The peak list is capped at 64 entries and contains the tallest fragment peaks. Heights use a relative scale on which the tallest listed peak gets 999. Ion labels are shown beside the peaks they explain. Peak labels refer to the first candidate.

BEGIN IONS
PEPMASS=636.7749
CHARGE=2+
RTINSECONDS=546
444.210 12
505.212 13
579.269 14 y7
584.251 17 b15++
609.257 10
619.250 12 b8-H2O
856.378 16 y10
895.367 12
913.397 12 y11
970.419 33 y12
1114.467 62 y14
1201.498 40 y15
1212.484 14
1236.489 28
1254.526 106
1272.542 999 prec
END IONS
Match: ASGSGGGYGGGSGKSS - confident
Theoretical neutral mass: 1271.5378 Da
Mass error: -2.0 ppm
Matched intensity: 86%
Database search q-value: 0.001
Organism: Homo sapiens
Cleavage: one end was not made by the enzyme

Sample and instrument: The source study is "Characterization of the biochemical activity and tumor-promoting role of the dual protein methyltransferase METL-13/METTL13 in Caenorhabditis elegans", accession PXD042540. Sampled organism(s): Caenorhabditis elegans. The protease here was Glu-C.